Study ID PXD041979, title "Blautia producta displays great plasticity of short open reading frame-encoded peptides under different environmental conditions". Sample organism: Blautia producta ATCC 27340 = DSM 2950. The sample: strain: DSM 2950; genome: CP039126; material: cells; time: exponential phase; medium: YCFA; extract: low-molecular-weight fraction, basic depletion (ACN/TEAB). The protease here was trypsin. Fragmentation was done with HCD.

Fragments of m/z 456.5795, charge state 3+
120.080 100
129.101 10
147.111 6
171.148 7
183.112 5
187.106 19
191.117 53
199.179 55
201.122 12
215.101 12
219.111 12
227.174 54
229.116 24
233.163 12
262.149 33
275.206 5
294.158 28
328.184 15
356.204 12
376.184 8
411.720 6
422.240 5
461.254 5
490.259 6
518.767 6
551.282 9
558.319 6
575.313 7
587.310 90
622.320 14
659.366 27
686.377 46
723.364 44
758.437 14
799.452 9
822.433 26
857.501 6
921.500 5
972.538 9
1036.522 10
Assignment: AFIDVVTAEM(ox)KK
Match probability: 99%
Close rivals: none close
PTMs: oxidation on M10 | Calculated mass: 1366.7166 Da | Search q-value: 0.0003 | Source protein: HU family DNA-binding protein (GXM18_22690, A0ABX6JHC0) | Organism: Blautia producta | Observed mass: 1366.717 Da | Order not fixed by the main ion series: A1-F2
Ion assignments: immonium F = 120.08 | y1-18 = 129.10 | y1 = 147.11 | a2 = 191.12 | b2 = 219.11 | y2 = 275.21 | IDV internal = 328.18 | FID internal = 376.18 | y7^2 = 411.72 | y3 = 422.24 | y8^2 = 461.25 | y9^2 = 518.77 | y4 = 551.28 | y5-64 = 558.32 | y10^2 = 575.31 | y5 = 622.32 | y6-64 = 659.37 | y6 = 723.36 | y7-64 = 758.44 | y7 = 822.43 | y8-64 = 857.50 | y8 = 921.50 | y9 = 1036.52